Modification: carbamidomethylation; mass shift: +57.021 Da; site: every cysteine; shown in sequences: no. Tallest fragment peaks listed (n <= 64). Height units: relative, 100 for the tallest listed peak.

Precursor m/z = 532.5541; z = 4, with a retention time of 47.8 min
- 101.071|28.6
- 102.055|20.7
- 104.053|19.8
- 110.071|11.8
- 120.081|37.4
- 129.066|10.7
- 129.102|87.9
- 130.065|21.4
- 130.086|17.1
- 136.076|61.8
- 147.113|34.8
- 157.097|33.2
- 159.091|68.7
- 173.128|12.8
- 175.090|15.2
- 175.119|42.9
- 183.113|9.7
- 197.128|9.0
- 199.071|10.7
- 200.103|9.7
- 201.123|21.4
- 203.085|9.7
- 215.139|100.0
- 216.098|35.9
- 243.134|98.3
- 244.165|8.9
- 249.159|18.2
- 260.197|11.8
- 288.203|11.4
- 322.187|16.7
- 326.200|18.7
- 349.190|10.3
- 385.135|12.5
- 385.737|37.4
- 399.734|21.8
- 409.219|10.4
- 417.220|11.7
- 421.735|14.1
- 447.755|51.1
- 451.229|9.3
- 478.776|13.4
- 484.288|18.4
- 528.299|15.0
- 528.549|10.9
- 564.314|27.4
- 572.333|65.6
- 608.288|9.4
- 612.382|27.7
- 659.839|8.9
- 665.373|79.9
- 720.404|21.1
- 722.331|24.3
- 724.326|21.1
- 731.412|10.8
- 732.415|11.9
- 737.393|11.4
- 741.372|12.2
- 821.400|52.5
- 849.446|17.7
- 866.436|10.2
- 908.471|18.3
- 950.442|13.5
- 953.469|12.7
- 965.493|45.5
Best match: LRVDKWWGNRKELATVR
Estimated confidence: 90%
Precursor mass error: +0.5 ppm | Explained intensity: 24% | Backbone bonds with an ion: 6 of 16 | Protein: Large ribosomal subunit protein uL6 (RPL9, P32969) | Residues: 55-71 | Species: Homo sapiens | Precursor neutral mass: 2126.187 Da | Stretches of unproven order: L1-D4, G8-K11, E12-V16
Ions assigned:
- 101.071|28.6 "unassigned"
- 102.055|20.7 "imm(E)"
- 104.053|19.8 "unassigned"
- 110.071|11.8 "unassigned"
- 120.081|37.4 "unassigned"
- 129.066|10.7 "unassigned"
- 129.102|87.9 "unassigned"
- 130.065|21.4 "unassigned"
- 130.086|17.1 "unassigned"
- 136.076|61.8 "unassigned"
- 147.113|34.8 "unassigned"
- 157.097|33.2 "unassigned"
- 159.091|68.7 "imm(W)"
- 173.128|12.8 "unassigned"
- 175.090|15.2 "unassigned"
- 175.119|42.9 "y1"
- 183.113|9.7 "unassigned"
- 197.128|9.0 "unassigned"
- 199.071|10.7 "unassigned"
- 200.103|9.7 "unassigned"
- 201.123|21.4 "unassigned"
- 203.085|9.7 "unassigned"
- 215.139|100.0 "unassigned"
- 216.098|35.9 "unassigned"
- 243.134|98.3 "unassigned"
- 244.165|8.9 "unassigned"
- 249.159|18.2 "unassigned"
- 260.197|11.8 "unassigned"
- 288.203|11.4 "unassigned"
- 322.187|16.7 "unassigned"
- 326.200|18.7 "unassigned"
- 349.190|10.3 "unassigned"
- 385.135|12.5 "unassigned"
- 385.737|37.4 "unassigned"
- 399.734|21.8 "b6^2"
- 409.219|10.4 "unassigned"
- 417.220|11.7 "unassigned"
- 421.735|14.1 "unassigned"
- 447.755|51.1 "unassigned"
- 451.229|9.3 "unassigned"
- 478.776|13.4 "unassigned"
- 484.288|18.4 "b4"
- 528.299|15.0 "prec-NH3^4"
- 528.549|10.9 "prec-NH3^4+i"
- 564.314|27.4 "unassigned"
- 572.333|65.6 "y10^2"
- 608.288|9.4 "unassigned"
- 612.382|27.7 "b5"
- 659.839|8.9 "unassigned"
- 665.373|79.9 "y11^2"
- 720.404|21.1 "b11^2"
- 722.331|24.3 "unassigned"
- 724.326|21.1 "unassigned"
- 731.412|10.8 "unassigned"
- 732.415|11.9 "unassigned"
- 737.393|11.4 "unassigned"
- 741.372|12.2 "unassigned"
- 821.400|52.5 "unassigned"
- 849.446|17.7 "unassigned"
- 866.436|10.2 "unassigned"
- 908.471|18.3 "unassigned"
- 950.442|13.5 "unassigned"
- 953.469|12.7 "unassigned"
- 965.493|45.5 "unassigned"

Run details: Sample: Homo sapiens. The protease here was trypsin. The fragmentation method was HCD.